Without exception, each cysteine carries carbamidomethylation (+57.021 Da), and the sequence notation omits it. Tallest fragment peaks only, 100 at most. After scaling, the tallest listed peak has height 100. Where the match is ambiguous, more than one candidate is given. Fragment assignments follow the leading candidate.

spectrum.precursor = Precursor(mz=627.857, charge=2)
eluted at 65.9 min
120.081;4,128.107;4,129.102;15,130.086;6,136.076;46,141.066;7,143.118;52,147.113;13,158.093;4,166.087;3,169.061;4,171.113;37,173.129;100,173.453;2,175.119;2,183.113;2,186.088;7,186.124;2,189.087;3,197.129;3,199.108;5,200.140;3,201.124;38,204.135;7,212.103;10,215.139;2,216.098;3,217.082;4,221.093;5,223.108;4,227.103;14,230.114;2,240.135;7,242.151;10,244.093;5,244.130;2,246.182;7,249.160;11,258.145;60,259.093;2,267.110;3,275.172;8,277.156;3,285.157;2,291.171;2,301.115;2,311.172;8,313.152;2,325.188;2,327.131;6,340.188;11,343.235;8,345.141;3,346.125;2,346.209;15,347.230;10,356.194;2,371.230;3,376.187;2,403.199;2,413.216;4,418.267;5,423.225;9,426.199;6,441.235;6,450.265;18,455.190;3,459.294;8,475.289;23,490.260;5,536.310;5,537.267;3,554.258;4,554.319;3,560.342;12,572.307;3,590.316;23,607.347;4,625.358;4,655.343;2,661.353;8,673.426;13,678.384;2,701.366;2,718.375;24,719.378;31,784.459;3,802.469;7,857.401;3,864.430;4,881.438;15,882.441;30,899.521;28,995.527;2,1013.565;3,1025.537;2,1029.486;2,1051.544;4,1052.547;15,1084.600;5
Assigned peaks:
147.113  y1
204.135  y2
275.172  y3
346.209  y4
459.294  y5
560.342  y6
673.426  y7
802.469  y8
899.521  y9
450.265  y9²⁺
1013.565  y10
1084.600  y11
171.113  b2
242.151  b3
356.194  b4
129.102  y1-H2O
130.086  y1-NH3
186.124  y2-H2O
258.145  y3-NH3
784.459  y8-H2O
143.118  a2
285.157  int VAN
340.188  int PEL
441.235  int PELT
554.319  int PELTI
625.358  int PELTIA
What it could be:
  AVANPELTIAAGK - 0.99
Theoretical neutral mass: 1253.6980 Da | Cleavages seen: 11 of 12 | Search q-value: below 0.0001 | Protein's organism: Fusobacterium nucleatum | Order taken from the database: A1-V2

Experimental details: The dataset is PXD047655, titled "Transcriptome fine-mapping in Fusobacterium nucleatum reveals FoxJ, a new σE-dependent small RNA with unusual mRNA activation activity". The sample derives from Fusobacterium nucleatum subsp. nucleatum ATCC 23726. Recorded for this sample: strain: ATCC 23726; material: cells; genome: NZ_CP028109.1. Protease used: trypsin. Setup: Orbitrap Fusion, HCD.